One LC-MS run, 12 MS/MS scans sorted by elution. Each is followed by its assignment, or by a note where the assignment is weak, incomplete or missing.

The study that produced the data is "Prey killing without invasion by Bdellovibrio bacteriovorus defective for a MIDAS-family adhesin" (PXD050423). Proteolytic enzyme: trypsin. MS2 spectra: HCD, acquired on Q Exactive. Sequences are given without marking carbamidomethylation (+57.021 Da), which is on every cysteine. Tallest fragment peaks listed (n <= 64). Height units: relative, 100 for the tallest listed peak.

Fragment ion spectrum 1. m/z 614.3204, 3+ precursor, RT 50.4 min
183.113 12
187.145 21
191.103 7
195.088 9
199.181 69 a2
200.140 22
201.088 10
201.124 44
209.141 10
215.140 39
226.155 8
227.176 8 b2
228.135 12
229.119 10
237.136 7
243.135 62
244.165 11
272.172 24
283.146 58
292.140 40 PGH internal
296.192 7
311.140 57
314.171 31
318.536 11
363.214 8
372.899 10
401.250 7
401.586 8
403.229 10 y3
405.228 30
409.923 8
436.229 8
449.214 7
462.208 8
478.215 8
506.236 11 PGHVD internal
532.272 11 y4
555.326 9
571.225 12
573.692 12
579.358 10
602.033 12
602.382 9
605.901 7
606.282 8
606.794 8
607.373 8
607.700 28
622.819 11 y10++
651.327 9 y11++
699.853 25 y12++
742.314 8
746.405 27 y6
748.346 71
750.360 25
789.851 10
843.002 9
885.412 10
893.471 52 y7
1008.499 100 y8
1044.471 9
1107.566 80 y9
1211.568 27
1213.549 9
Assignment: IIDTPGHVDFTIEVER
Assignment confidence: confident, 99%
Also possible: nothing close
PTMs: none
Bonds covered: 10 of 15
Cleavage: one end was not made by the enzyme

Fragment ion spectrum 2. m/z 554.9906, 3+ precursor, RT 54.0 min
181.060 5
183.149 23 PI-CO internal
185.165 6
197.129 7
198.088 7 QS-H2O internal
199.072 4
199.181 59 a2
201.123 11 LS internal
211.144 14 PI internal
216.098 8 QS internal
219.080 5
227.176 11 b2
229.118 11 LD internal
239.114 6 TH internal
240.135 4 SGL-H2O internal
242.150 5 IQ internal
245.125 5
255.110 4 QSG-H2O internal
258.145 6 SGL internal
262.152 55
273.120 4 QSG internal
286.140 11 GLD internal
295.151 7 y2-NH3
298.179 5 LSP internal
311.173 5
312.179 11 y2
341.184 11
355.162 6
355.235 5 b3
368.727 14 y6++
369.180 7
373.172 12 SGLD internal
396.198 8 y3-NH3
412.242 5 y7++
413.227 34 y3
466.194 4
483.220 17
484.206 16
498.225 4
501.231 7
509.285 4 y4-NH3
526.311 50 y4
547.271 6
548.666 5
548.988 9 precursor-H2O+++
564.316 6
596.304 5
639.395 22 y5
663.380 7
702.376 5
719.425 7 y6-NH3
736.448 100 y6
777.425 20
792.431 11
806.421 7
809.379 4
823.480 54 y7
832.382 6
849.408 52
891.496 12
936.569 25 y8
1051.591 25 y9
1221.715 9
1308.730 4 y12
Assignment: LIQSGLDLSPIITHR
Assignment confidence: confident, 99%
Also possible: nothing close
PTMs: none
Bonds covered: 10 of 14
Cleavage: one end was not made by the enzyme

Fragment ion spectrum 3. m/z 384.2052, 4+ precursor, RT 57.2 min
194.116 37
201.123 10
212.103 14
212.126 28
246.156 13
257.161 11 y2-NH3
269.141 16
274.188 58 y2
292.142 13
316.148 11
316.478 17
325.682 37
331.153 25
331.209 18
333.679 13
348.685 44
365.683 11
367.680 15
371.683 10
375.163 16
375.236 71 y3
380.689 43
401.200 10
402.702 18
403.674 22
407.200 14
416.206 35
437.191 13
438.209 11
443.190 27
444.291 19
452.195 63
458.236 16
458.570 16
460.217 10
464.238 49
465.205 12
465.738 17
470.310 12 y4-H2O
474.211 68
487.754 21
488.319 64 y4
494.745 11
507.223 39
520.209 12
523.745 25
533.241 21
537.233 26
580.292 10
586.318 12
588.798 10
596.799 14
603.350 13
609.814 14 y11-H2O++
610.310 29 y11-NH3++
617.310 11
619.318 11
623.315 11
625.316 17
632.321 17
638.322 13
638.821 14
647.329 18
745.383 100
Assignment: VPTPNVSVVDLTVR with a calcium ion in place of two protons (+37.947 Da) (unlocalised)
Assignment confidence: tentative, 40%
Also possible: nothing close

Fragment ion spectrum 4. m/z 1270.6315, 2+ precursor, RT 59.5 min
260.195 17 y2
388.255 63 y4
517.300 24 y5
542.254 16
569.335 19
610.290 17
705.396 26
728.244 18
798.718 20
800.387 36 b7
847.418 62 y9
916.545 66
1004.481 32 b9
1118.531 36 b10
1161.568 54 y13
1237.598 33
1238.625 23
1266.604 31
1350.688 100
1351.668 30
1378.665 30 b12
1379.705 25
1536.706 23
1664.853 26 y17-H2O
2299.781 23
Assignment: NRELSAEGFNFIGTGVSGGEEGALK as its M+1 isotope
Assignment confidence: fairly confident, 90%
Also possible: nothing close
PTMs: none
Bonds covered: 8 of 24

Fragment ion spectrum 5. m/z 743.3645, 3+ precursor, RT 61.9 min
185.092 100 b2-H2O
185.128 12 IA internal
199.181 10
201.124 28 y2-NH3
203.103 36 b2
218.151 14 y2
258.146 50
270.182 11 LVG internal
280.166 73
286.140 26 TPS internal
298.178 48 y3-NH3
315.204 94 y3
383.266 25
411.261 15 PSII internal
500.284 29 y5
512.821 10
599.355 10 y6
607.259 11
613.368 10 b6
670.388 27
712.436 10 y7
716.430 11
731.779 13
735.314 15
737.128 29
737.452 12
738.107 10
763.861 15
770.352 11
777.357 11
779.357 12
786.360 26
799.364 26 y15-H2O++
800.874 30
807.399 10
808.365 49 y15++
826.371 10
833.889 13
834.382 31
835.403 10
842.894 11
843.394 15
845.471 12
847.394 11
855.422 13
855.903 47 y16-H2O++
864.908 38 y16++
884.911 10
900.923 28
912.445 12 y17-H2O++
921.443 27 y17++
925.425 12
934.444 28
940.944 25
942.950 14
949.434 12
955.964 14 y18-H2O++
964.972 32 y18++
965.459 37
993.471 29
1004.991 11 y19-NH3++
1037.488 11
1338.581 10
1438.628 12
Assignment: TTPSIIAYTQDGETLVGQPAK with a calcium ion in place of two protons (+37.947 Da); the site is not settled
Assignment confidence: fairly confident, 90%
Also possible: nothing close

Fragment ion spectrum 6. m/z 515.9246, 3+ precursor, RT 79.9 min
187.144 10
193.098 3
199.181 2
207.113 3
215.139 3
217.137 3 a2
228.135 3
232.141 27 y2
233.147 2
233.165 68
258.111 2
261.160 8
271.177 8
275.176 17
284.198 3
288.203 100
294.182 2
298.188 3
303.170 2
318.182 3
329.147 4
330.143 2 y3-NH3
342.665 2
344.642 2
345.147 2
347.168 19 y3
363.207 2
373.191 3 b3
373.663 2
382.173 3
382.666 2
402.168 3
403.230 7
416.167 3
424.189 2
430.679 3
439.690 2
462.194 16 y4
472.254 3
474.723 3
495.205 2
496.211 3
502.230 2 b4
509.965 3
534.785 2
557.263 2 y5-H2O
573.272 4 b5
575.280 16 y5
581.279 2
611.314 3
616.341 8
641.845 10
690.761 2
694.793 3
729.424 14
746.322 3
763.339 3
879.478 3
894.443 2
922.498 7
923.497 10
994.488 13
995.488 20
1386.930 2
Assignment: MLQEAVDALLDN[+0.9840]GR
Assignment confidence: confident, 99%
Also possible: nothing close
PTMs: deamidation on N12
Bonds covered: 7 of 13

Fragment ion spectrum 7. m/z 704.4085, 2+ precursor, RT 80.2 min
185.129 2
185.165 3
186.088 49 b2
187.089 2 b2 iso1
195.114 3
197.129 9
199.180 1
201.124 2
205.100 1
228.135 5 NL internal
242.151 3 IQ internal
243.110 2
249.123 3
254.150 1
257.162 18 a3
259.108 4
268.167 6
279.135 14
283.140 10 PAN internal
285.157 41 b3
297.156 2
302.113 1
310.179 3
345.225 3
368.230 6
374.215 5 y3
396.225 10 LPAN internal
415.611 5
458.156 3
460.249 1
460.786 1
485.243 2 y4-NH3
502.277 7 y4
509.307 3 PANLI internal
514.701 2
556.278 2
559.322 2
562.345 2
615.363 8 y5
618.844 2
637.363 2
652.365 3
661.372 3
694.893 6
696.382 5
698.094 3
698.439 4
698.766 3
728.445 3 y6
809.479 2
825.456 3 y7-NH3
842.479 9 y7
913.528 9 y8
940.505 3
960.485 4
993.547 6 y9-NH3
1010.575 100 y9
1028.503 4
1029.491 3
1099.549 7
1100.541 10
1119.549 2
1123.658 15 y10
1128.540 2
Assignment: [+43.0058]-AAVLPANLIQAQR
Assignment confidence: fairly confident, 85%
Also possible: nothing close
PTMs: carbamylation on the N-terminus
Bonds covered: 9 of 12

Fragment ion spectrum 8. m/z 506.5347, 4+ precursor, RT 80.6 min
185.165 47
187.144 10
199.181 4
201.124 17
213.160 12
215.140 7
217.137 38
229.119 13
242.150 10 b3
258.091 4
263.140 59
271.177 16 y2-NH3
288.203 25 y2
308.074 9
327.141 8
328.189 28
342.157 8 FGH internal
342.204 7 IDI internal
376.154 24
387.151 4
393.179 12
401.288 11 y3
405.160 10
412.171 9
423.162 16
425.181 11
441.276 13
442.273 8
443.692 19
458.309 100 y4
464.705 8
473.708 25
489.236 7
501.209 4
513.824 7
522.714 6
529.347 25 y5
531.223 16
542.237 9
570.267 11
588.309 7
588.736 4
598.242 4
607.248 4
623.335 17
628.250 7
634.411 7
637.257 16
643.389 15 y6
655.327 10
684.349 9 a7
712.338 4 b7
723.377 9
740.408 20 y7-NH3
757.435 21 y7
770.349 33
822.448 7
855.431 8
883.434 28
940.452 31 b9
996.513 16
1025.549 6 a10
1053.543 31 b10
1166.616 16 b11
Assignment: AVAEFGHIDILVNNAGLIR as its M+1 isotope
Assignment confidence: confident, 99%
Also possible: nothing close
PTMs: none
Bonds covered: 11 of 18

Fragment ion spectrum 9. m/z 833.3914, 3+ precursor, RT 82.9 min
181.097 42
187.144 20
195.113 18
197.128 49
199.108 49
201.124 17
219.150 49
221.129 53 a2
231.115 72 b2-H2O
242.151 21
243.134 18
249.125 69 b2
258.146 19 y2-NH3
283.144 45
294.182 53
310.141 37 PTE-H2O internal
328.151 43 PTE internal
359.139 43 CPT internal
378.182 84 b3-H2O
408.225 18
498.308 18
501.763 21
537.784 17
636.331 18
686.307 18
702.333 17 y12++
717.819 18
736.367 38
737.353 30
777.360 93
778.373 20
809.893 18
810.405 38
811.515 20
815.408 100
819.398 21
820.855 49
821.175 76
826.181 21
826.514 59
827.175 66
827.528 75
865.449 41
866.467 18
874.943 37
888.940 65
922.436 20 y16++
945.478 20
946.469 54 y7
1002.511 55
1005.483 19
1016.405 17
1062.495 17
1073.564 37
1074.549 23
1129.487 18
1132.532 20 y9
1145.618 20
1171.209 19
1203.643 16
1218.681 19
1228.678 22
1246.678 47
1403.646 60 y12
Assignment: FTFVCPTELGDVADHYEELQK
Assignment confidence: fairly confident, 90%
Also possible: nothing close
PTMs: only the fixed ones
Bonds covered: 5 of 20
Cleavage: one end was not made by the enzyme

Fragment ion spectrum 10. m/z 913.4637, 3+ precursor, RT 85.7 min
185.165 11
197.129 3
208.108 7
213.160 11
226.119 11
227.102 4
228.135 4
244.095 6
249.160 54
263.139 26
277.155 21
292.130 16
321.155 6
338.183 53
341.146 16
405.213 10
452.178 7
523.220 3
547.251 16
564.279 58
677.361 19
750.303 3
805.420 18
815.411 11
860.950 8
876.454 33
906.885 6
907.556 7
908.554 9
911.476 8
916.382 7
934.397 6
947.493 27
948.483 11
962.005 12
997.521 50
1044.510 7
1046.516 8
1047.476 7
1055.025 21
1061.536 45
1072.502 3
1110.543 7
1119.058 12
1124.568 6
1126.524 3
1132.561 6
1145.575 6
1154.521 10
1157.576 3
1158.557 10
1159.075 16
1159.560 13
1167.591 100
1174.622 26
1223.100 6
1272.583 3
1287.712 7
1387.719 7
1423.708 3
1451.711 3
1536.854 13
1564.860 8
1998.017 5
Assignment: no reliable match

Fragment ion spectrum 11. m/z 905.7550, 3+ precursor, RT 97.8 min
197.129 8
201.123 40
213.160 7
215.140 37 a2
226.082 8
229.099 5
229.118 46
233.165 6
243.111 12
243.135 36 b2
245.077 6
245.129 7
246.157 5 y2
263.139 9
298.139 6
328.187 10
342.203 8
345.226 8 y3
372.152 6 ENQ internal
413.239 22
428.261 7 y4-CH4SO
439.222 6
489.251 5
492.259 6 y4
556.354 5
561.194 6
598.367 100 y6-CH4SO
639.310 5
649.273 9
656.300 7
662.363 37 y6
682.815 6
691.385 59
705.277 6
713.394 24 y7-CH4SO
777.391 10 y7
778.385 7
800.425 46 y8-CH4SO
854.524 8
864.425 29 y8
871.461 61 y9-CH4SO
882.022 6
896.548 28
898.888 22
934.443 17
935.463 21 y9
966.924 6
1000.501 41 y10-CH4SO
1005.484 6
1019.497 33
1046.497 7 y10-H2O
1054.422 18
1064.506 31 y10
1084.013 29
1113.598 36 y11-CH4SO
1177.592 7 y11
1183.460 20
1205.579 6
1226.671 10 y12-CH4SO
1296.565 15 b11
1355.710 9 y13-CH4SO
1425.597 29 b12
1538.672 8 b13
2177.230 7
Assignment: IENQEGLNNFDEILEASDGIM[+15.9949]VAR and a sodium ion in place of a proton (+21.982 Da), position not fixed by the fragments
Assignment confidence: fairly confident, 90%
Also possible: nothing close

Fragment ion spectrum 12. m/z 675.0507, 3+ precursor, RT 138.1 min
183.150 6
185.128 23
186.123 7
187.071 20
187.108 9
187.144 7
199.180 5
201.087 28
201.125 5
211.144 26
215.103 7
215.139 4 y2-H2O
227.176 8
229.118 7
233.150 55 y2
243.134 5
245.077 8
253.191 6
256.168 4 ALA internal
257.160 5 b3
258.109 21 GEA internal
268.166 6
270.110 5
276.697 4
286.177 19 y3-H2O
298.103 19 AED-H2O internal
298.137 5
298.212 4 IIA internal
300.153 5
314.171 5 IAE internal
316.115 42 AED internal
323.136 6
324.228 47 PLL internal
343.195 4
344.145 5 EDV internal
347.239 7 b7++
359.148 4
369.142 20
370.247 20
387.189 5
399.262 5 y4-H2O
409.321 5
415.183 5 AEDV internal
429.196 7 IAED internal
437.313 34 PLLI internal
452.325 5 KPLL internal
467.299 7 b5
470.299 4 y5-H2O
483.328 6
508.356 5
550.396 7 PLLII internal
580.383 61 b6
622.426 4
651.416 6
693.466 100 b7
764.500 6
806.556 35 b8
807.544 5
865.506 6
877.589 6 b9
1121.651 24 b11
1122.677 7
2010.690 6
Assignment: AGKPLLIIAEDVEGEALATL
Assignment confidence: fairly confident, 90%
Also possible: nothing close
PTMs: none
Bonds covered: 8 of 19
Cleavage: one end was not made by the enzyme